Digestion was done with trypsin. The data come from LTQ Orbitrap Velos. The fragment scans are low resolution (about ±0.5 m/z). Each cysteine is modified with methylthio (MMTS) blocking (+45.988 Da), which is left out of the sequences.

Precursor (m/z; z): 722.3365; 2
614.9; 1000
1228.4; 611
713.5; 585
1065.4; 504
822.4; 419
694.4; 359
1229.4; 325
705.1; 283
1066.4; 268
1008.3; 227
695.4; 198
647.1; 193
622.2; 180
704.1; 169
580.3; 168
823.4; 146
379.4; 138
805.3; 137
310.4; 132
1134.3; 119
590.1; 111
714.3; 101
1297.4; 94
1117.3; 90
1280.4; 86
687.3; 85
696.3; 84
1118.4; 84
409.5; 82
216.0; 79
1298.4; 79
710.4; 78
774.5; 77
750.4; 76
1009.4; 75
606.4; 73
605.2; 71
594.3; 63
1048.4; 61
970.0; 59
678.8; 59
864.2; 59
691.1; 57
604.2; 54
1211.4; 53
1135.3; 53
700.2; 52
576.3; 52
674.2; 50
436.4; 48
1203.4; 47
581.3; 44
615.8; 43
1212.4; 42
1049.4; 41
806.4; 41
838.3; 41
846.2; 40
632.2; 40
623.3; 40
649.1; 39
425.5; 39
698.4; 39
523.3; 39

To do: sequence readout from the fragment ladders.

Precursor at m/z 722.3365 and 2+, hence neutral mass 1442.658 Da.

y-ion series, C-terminus onward, starting at 19.018 (water plus a proton):
y2 310.4: +291.4 = a mass that would fit K/Q + Y
y4 523.3: +212.9 = a mass that would fit G + R, or N + V
y5 580.3: +57.0 = G
y6 694.4: +114.1 = N
y7 822.4: +128.0 = K/Q
y8 1008.3: +185.9 = W
y9 1065.4: +57.1 = G
y10 1228.4: +163.0 = Y
Step from the final y ion to the whole peptide (MH+): 215.3 = a mass that would fit K/Q + S, or N + T

Reading from the N-terminal end, the b series starts at a proton (1.007):
b2 216.0: +215.0 = a mass that would fit K/Q + S, or N + T
b3 379.4: +163.4 = Y
b5 622.2: +242.8 = a mass that would fit D + K/Q, or E + N, or G + W, or R + S
b6 750.4: +128.2 = K/Q
b7 864.2: +113.8 = N
b(n) 1134.3: +270.1 = a mass that would fit N + R
b(n) 1297.4: +163.1 = Y
The whole peptide (MH+ - H2O) lies 128.3 above the last b ion, matching K/Q

Combined: (215.0 Da)YGW(K/Q)NG(212.9 Da)Y(K/Q). These steps give only the mass of each gap.

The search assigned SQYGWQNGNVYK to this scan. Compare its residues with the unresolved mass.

SQ weighs 215.091, for the gap of 215.0.
NV weighs 213.111, for the gap of 212.9.
Total: 1442.658 Da calculated, 1442.658 Da from the precursor.

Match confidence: 0.99
Assigned peaks: 216.0 = b2, 310.4 = y2, 379.4 = b3, 523.3 = y4, 580.3 = y5, 581.3 = y5 isotope, 594.3 = a5, 604.2 = b5-H2O, 605.2 = b5-NH3, 614.9 = y10++, 622.2 = b5, 623.3 = b5 isotope, 678.8 = y11++, 694.4 = y6, 695.4 = y6 isotope, 713.5 = precursor-H2O++, 750.4 = b6, 805.3 = y7-NH3, 806.4 = y7-NH3 isotope, 822.4 = y7, 823.4 = y7 isotope, 846.2 = b7-H2O, 864.2 = b7, 1008.3 = y8, 1009.4 = y8 isotope, 1048.4 = y9-NH3, 1049.4 = y9-NH3 isotope, 1065.4 = y9, 1066.4 = y9 isotope, 1117.3 = b10-NH3, 1134.3 = b10, 1135.3 = b10 isotope, 1211.4 = y10-NH3, 1212.4 = y10-NH3 isotope, 1228.4 = y10, 1229.4 = y10 isotope, 1280.4 = b11-NH3, 1297.4 = b11, 1298.4 = b11 isotope